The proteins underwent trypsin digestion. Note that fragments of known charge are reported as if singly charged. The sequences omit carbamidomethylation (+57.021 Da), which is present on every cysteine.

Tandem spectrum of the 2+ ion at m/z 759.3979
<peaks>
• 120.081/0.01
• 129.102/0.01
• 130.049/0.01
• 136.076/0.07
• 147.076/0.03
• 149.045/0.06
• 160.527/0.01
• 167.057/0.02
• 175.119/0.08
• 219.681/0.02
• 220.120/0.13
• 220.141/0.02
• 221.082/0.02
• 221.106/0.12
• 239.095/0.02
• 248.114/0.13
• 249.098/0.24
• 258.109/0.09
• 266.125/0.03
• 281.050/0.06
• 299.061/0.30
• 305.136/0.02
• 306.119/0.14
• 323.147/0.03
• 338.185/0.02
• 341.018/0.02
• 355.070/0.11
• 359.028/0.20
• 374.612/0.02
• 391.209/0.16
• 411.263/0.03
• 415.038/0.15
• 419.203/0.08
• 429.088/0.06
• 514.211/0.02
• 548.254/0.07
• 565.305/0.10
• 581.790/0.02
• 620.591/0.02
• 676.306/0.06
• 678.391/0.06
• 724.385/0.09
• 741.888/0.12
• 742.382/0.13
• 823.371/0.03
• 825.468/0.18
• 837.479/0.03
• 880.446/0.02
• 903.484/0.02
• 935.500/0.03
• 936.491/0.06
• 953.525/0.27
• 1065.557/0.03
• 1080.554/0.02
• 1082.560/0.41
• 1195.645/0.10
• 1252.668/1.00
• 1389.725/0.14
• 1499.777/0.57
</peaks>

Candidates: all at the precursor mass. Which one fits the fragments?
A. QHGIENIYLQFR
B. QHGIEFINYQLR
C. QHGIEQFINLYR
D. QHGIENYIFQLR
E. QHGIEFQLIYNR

Pick C, QHGIEQFINLYR. Matched b and y ions stand at 8 for A, 8 for B, 12 for C, 8 for D and 10 for E.

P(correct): 99%
Peak assignments: 175.119 is y1 | 338.185 is y2 | 565.305 is y4 | 678.391 is y5 | 825.468 is y6 | 953.525 is y7 | 1082.560 is y8 | 1195.645 is y9 | 1252.668 is y10 | 1389.725 is y11 | 266.125 is b2 | 323.147 is b3 | 936.491 is y7-NH3 | 248.114 is b2-H2O | 249.098 is b2-NH3 | 305.136 is b3-H2O | 306.119 is b3-NH3 | 419.203 is b4-NH3 | 548.254 is b5-NH3 | 676.306 is b6-NH3 | 823.371 is b7-NH3 | 258.109 is internal-EQ | 120.081 is F immonium | 136.076 is Y immonium